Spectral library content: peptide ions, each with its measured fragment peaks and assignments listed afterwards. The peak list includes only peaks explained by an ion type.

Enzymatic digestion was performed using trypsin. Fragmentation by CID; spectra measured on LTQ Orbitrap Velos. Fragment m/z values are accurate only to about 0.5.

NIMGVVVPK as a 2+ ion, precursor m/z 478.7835
200.08 (21) a2
228.12 (17) b2
244.14 (6) y2
343.27 (5) y3
359.19 (7) b3
442.35 (3) y4
470.16 (9) prec-H2O++
515.31 (2) b5
598.45 (21) y6
599.50 (2) y6 iso1
614.39 (5) b6
696.37 (4) b7-NH3
713.45 (7) b7
729.51 (100) y7
730.53 (11) y7 iso1
Est. probability: 99%

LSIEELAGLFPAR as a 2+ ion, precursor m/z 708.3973
343.23 (48) y3
490.34 (100) y4
554.39 (10) b5-H2O
603.46 (16) y5
660.47 (90) y6
667.42 (10) b6-H2O
685.32 (23) b6
699.56 (10) prec-H2O++
731.53 (38) y7
738.52 (17) b7-H2O
756.49 (31) b7
813.42 (21) b8
844.62 (15) y8
908.54 (30) b9-H2O
926.56 (72) b9
927.59 (12) b9 iso1
973.70 (14) y9
1055.57 (17) b10-H2O
1073.67 (61) b10
1074.77 (17) b10 iso1
Est. probability: 99%

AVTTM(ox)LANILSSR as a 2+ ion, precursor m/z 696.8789
349.18 (60) y3
462.29 (37) y4
520.28 (8) b5
561.39 (10) y10++
575.46 (15) y5
611.92 (44) y11++
633.40 (14) b6
687.78 (52) prec-H2O++
689.46 (34) y6
760.54 (41) y7
818.42 (9) b8
873.58 (27) y8
914.51 (9) b9-NH3
931.45 (37) b9
1020.64 (17) y9
1026.65 (13) b10-H2O
1044.61 (100) b10
1045.63 (14) b10 iso1
1131.71 (12) b11
Est. probability: 99%

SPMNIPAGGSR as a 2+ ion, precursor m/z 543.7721
298.13 (10) b3-H2O
359.15 (11) y4-NH3
376.21 (9) y4
413.20 (13) b4-NH3
430.20 (34) b4
431.20 (5) b4 iso1
447.27 (8) y5
451.83 (11) y9++
500.42 (25) y10++
515.32 (32) a5
526.29 (100) b5-NH3 or y6-H2O
535.05 (52) prec-H2O++
535.76 (8) prec-NH3++
657.44 (29) y7
658.42 (8) y7 iso1
771.48 (36) y8
772.48 (13) y8 iso1
902.52 (17) y9
903.54 (6) y9 iso1
Est. probability: 99%

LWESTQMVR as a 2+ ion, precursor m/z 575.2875
272.12 (11) a2
300.16 (31) b2
405.27 (6) y3
429.23 (12) b3
518.65 (11) y8++
533.35 (9) y4
566.51 (30) prec-H2O++
634.40 (7) y5
721.45 (38) y6
722.44 (7) y6 iso1
745.32 (4) b6
832.46 (5) y7-H2O
850.49 (100) y7
851.47 (23) y7 iso1
975.49 (6) b8
Est. probability: 99%